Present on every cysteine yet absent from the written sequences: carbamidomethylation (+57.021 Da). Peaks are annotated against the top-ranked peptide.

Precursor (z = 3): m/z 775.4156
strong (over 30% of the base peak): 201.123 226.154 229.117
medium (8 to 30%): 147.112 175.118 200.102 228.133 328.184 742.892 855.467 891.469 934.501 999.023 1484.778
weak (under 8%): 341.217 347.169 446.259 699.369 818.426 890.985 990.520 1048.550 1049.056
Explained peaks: 147.112 is y1 +K | 446.259 is y4 +VAE | 818.426 is y7 +EKD | 1484.778 is y13 | 742.892 is y13++ | 855.467 is y15++ +PK | 890.985 is y16++ +A | 934.501 is y17++ +S | 999.023 is y18++ +E | 1048.550 is y19++ +V | 699.369 is y19+++ | 229.117 is b2 +DL | 328.184 is b3 +V | 201.123 is a2 | 226.154 is int(PK) | 1049.056 is y19++ M+1
Top hit: DLVESAPKPVLEQ[Deamidated]VEKDVAEK
Probability: 80%

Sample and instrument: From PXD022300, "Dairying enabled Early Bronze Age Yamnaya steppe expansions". Ancient dental calculus from individuals of the western Eurasian steppe, from the Eneolithic to the Late Bronze Age, was analysed by shotgun palaeoproteomics. The aim was to detect dietary milk proteins and their animal source, and to test whether dairying began at the start of the Early Bronze Age. Each run is one individual's calculus extract. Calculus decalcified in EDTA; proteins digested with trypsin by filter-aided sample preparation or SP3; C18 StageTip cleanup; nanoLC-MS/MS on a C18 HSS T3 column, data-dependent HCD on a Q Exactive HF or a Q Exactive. Conditions of this sample: organism: Homo sapiens; material: dental calculus (ancient). Proteolysis: trypsin. The peptides were measured on Q Exactive HF.